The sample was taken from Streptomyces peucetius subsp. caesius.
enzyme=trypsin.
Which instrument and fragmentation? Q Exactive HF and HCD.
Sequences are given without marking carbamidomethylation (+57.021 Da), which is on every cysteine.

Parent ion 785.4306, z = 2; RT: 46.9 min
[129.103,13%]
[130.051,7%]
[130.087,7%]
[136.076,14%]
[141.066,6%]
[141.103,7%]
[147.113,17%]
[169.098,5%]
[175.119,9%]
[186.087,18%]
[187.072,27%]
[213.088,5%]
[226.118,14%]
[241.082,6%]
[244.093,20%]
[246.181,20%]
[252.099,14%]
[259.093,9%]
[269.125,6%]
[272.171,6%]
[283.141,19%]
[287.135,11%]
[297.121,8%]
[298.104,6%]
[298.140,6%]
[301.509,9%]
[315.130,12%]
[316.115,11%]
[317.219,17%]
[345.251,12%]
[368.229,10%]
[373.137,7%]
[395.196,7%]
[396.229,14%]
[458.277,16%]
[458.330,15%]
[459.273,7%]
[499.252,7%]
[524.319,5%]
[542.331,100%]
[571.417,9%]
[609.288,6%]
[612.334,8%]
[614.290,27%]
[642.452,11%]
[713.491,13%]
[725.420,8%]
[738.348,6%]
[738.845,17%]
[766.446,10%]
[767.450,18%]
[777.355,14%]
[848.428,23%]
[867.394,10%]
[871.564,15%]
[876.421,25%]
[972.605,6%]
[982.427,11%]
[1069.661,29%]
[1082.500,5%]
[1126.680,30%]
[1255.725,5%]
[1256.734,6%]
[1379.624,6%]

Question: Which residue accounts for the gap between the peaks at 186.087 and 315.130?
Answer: The difference is 129.043, which corresponds to glutamate (E), residue mass 129.043.

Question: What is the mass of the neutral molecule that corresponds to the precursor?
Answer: Neutral mass: 1568.847 Da; formula: (m/z − 1.00728) × 2.

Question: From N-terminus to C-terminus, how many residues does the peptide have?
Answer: 17 amino acid residues.

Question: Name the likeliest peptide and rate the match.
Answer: AGGEEGPTSAAAILVVK 99%

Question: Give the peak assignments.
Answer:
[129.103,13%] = y1-H2O
[130.051,7%] = unknown
[130.087,7%] = y1-NH3
[136.076,14%] = unknown
[141.066,6%] = unknown
[141.103,7%] = unknown
[147.113,17%] = y1
[169.098,5%] = unknown
[175.119,9%] = unknown
[186.087,18%] = b3
[187.072,27%] = unknown
[213.088,5%] = unknown
[226.118,14%] = unknown
[241.082,6%] = unknown
[244.093,20%] = internal GGE
[246.181,20%] = y2
[252.099,14%] = unknown
[259.093,9%] = unknown
[269.125,6%] = unknown
[272.171,6%] = unknown
[283.141,19%] = unknown
[287.135,11%] = a4
[297.121,8%] = b4-H2O
[298.104,6%] = internal GEE-H2O
[298.140,6%] = unknown
[301.509,9%] = unknown
[315.130,12%] = b4
[316.115,11%] = internal GEE
[317.219,17%] = unknown
[345.251,12%] = y3
[368.229,10%] = unknown
[373.137,7%] = internal GGEE
[395.196,7%] = unknown
[396.229,14%] = unknown
[458.277,16%] = unknown
[458.330,15%] = y4
[459.273,7%] = unknown
[499.252,7%] = internal PTSAAA
[524.319,5%] = unknown
[542.331,100%] = unknown
[571.417,9%] = y5
[609.288,6%] = unknown
[612.334,8%] = unknown
[614.290,27%] = unknown
[642.452,11%] = y6
[713.491,13%] = y7
[725.420,8%] = unknown
[738.348,6%] = unknown
[738.845,17%] = unknown
[766.446,10%] = unknown
[767.450,18%] = unknown
[777.355,14%] = unknown
[848.428,23%] = unknown
[867.394,10%] = unknown
[871.564,15%] = y9
[876.421,25%] = unknown
[972.605,6%] = y10
[982.427,11%] = unknown
[1069.661,29%] = y11
[1082.500,5%] = unknown
[1126.680,30%] = y12
[1255.725,5%] = y13
[1256.734,6%] = y13 isotope
[1379.624,6%] = unknown